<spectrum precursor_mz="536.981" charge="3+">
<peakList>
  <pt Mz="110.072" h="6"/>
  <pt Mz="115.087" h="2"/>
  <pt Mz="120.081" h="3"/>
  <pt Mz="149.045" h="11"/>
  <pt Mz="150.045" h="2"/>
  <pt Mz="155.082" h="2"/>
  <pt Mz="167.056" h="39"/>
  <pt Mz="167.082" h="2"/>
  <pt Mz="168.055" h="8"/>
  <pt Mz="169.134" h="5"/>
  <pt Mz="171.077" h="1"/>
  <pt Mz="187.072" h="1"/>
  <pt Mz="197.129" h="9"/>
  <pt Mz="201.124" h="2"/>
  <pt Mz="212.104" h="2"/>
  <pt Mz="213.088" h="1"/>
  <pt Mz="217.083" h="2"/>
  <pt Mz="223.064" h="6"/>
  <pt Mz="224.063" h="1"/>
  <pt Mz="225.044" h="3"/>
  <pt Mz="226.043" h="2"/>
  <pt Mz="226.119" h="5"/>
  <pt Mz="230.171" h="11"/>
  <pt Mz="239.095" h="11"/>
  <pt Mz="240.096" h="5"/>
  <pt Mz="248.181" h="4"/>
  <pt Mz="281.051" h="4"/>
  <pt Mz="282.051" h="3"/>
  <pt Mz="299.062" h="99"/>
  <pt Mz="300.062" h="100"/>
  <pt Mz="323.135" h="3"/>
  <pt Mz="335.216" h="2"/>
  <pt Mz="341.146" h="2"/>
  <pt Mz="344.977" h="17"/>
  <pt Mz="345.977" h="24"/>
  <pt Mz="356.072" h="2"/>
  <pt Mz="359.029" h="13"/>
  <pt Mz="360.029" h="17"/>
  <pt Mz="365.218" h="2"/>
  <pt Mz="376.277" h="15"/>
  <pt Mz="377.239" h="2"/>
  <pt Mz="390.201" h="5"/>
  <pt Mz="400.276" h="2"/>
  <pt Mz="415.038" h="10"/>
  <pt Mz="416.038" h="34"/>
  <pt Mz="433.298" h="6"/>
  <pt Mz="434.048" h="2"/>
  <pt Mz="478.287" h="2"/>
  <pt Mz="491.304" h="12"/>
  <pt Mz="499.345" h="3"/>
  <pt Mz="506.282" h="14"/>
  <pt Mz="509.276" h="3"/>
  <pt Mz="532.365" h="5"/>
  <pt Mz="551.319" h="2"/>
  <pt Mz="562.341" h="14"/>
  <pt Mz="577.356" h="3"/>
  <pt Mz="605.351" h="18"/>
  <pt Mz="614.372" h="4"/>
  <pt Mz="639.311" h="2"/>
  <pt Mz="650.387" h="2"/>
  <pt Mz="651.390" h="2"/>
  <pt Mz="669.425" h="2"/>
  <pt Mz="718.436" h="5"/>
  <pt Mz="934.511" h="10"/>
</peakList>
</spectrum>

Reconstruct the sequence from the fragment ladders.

The precursor ion at m/z 536.981 carries charge 3+, so its neutral mass is 1607.921 Da.

From a start of water plus a proton (19.018), the y ions read from the C-terminal end:
y1 376.277: +357.259 = K(+229.16)
y2 491.304: +115.027 = a mass that would fit D
y3 562.341: +71.037 = A
From: last y ion; to: whole peptide (MH+); difference: 1046.59 = a gap that this step does not resolve

b-ion ladder, read starting at the N-terminus, from a single proton (1.007):
b1 377.239: +376.232 = F with the terminal +229.16
b2 506.282: +129.043 = E
b3 605.351: +99.069 = V
b4 718.436: +113.085 = L/I
b6 934.511: +216.075 = possibly D + T, or E + S (order not shown)

Between the cleavages of b 934.511 and y 562.341, by the precursor mass: 113.08 = L/I

Sequence with mass gaps: (tmt)-FEVL[216.075 Da]LA[115.027 Da]K(tmt). Leu and Ile weigh the same, so both are written L.

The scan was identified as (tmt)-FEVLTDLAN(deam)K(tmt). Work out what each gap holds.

The gap of 216.075 is TD, calculated 216.075.
The gap of 115.027 is N(deam), calculated 115.027.
Whole peptide: calculated 1607.918 Da, measured 1607.921.

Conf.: very strong
Interpreted peaks: 605.35 b3 | 376.28 y1 | 506.28 b2 | 562.34 y3 | 491.30 y2 | 230.17 cleaved tag | 934.51 b6 | 718.44 b4 | 577.36 a3 | 120.08 imm(F) | 478.29 a2 | 377.24 b1